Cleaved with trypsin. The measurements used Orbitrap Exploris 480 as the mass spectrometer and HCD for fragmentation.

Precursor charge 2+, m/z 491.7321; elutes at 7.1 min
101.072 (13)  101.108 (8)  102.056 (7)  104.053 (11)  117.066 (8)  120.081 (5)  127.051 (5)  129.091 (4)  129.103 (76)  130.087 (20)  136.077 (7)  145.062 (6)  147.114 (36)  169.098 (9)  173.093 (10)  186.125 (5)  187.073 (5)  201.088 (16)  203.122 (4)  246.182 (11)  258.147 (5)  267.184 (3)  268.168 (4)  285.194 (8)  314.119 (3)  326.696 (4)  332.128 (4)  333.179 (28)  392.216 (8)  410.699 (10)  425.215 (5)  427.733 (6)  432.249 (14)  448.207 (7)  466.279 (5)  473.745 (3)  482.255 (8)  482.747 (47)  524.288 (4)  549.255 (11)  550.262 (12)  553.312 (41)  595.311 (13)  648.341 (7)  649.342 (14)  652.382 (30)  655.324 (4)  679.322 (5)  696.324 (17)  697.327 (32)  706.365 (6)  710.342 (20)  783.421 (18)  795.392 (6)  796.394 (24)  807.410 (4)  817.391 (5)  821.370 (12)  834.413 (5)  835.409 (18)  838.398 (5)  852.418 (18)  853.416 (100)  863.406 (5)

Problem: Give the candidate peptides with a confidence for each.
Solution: GSQDYGEVK [99%]

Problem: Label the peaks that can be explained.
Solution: 101.072 immonium Q | 101.108 immonium K | 102.056 immonium E | 117.066 a2 | 127.051 b2-H2O | 129.103 y1-H2O | 130.087 y1-NH3 | 136.077 immonium Y | 145.062 b2 | 147.114 y1 | 246.182 y2 | 410.699 y7-H2O++ | 432.249 y4 | 595.311 y5 | 710.342 y6 | 821.370 y7-NH3 | 838.398 y7
Another precursor seems to contribute: KGVFTDGEK [z=2] - 186.125 b2 | 285.194 b3 | 333.179 y3 | 448.207 y4 | 549.255 y5 | 648.341 b6 | 696.324 y6 | 795.392 y7 | 852.418 y8